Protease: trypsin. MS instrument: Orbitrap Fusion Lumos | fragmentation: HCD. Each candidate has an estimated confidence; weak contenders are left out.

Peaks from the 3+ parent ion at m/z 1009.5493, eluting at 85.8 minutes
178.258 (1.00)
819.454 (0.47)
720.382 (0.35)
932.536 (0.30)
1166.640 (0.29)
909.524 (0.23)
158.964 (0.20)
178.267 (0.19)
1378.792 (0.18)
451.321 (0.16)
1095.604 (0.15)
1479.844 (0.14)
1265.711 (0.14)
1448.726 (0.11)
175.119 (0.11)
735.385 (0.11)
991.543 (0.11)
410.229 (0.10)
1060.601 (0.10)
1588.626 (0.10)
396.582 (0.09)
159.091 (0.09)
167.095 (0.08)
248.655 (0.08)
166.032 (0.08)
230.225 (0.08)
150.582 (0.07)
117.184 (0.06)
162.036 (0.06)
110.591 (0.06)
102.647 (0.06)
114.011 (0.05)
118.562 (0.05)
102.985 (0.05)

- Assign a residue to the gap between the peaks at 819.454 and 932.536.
  The observed gap, 113.082, agrees with the residue mass of leucine or isoleucine (L/I), 113.084.

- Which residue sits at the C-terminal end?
  R, that is, arginine.

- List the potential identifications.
  [TMTpro]-SQAEVIQEGSDVTLVAWGTQVHVIR (99%)

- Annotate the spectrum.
  819.454 -> b5 | 720.382 -> b4 | 932.536 -> b6 | 1166.640 -> y10 | 909.524 -> y8 | 1378.792 -> y12 | 1095.604 -> y9 | 1479.844 -> y13 | 1265.711 -> y11 | 1448.726 -> b11 | 175.119 -> y1 | 1060.601 -> b7 | 159.091 -> imm. W

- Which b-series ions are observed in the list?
  b4, b5, b6, b7 and b11.